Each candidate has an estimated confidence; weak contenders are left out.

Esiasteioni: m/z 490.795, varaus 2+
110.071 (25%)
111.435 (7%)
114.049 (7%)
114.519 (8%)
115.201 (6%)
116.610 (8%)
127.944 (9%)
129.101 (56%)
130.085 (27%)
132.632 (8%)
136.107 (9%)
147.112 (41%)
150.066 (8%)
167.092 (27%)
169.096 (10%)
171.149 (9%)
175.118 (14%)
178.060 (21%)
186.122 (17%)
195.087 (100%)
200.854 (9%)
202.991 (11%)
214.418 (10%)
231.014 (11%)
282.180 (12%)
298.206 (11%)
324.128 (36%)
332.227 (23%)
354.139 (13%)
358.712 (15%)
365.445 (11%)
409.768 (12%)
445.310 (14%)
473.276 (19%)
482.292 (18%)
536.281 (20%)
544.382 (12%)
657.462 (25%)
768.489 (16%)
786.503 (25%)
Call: GHEIVLK(cam)K (0.90)
Mods: carbamidomethylation on K7
Theoretical neutral mass: 979.5815 Da
Share of listed intensity explained: 61%
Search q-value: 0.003
Residues whose order the peaks leave open: G1-H2
Assigned peaks: [(110.071, "Imm-H"), (129.101, "y1-H2O+"), (130.085, "y1-NH3+"), (147.112, "y1+"), (167.092, "a2+"), (195.087, "b2+"), (324.128, "b3+"), (332.227, "y2+"), (445.310, "y3+"), (536.281, "b5+"), (544.382, "y4+"), (657.462, "y5+"), (768.489, "y6-H2O+"), (786.503, "y6+")]

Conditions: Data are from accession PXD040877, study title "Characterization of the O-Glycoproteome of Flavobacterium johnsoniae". Sample origin: Flavobacterium johnsoniae UW101. Conditions of this sample: strain: UW101; material: soluble fraction; extract: SDS-PAGE gel bands, trypsin digest. Digestion protease: trypsin. Recorded on Orbitrap Fusion Lumos.